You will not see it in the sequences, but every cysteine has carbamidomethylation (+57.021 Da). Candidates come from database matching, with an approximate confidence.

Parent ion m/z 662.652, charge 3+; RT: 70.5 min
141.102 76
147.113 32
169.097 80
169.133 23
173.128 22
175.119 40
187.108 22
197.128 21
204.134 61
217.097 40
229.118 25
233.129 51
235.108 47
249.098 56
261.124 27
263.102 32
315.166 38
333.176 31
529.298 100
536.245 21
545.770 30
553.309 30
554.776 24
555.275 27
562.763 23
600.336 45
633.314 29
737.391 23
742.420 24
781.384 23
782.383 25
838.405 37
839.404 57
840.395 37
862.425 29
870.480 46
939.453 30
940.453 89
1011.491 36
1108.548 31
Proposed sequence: FDPYEHEALFHAPVEGK
Assignment confidence: 0.90
Mods: none
Calculated mass: 1984.9319 Da
Intensity explained: 30%
Bonds covered: 7 of 16
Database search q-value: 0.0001
Source protein: GrpE protein homolog (grpel1, A0A8P4K2Y8)
Precursor neutral mass: 1984.934 Da
Explained peaks: y1+ (147.113) | y2-NH3+ (187.108) | y2+ (204.134) | a2+ (235.108) | b2+ (263.102) | y3-H2O+ (315.166) | y3+ (333.176) | y5+ (529.298) | y6+ (600.336) | y7+ (737.391) | y15++ (862.425)

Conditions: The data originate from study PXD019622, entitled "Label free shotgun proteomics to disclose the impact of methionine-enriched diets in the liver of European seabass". Sample source (organism): Dicentrarchus labrax. Sample details: material: liver; time: 85 days of feeding. Cleavage enzyme: trypsin. Instrument | Q Exactive.